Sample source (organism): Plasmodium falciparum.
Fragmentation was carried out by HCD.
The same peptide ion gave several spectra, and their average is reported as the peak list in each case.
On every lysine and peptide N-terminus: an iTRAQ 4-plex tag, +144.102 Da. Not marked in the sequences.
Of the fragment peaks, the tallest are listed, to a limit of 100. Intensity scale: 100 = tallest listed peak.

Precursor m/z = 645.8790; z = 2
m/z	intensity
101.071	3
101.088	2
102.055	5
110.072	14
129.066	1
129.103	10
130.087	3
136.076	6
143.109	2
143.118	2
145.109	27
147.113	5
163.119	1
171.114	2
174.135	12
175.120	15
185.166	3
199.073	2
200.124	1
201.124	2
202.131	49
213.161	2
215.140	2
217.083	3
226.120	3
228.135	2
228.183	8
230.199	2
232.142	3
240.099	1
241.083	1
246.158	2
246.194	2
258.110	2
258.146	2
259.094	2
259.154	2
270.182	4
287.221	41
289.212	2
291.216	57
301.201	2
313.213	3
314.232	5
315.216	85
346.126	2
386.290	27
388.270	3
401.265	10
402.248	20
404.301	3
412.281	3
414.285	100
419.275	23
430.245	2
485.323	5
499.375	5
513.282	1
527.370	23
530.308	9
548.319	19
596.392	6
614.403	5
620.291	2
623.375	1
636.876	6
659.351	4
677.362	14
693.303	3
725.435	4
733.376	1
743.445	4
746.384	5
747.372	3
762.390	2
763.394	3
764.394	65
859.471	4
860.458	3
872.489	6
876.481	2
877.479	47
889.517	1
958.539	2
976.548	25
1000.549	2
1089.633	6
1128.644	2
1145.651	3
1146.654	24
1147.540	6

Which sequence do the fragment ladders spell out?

Given a precursor m/z of 645.8790 and a charge of 2+, the neutral mass equals 1289.743 Da.

In the y series, reading runs from the C-terminus and begins at water plus a proton (19.018):
y1 291.216: +272.198 = K(+144.10)
y2 419.275: +128.059 = Q
y3 548.319: +129.044 = E
y4 677.362: +129.043 = E
y5 764.394: +87.032 = S
y6 877.479: +113.085 = L/I
y7 976.548: +99.069 = V
y8 1089.633: +113.085 = L/I
The last y ion falls 201.12 short of MH+, which corresponds to G with the terminal +144.10

b-ion ladder, read starting at the N-terminus, from a single proton (1.007):
b1 202.131: +201.124 = G with the terminal +144.10
b2 315.216: +113.085 = L/I
b3 414.285: +99.069 = V
b4 527.370: +113.085 = L/I
b5 614.403: +87.033 = S
b6 743.445: +129.042 = E
b7 872.489: +129.044 = E
b8 1000.549: +128.060 = Q
What is left from the last b ion to MH+ less water: 272.19 = K(+144.10)

It matches GIVISEEQK, which is 1289.743 Da by calculation. These steps cannot tell L from I.

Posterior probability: 0.99
Matched peaks:
101.071 → Imm-Q
102.055 → Imm-E
145.109 → whole tag
174.135 → a1
185.166 → int. IV-CO
199.073 → int. SE-H2O
201.124 → int. IS
202.131 → b1
213.161 → int. IV
217.083 → int. SE
240.099 → int. EQ-H2O
241.083 → int. EE-H2O
258.110 → int. EQ
259.094 → int. EE
287.221 → a2
291.216 → y1
315.216 → b2
346.126 → int. SEE
386.290 → a3
401.265 → y2-H2O
402.248 → y2-NH3
414.285 → b3
419.275 → y2
499.375 → a4
527.370 → b4
530.308 → y3-H2O
548.319 → y3
596.392 → b5-H2O
614.403 → b5
636.876 → precursor-H2O^2
659.351 → y4-H2O
677.362 → y4
725.435 → b6-H2O
743.445 → b6
746.384 → y5-H2O
747.372 → y5-NH3
764.394 → y5
859.471 → y6-H2O
860.458 → y6-NH3
872.489 → b7
877.479 → y6
958.539 → y7-H2O
976.548 → y7
1000.549 → b8
1089.633 → y8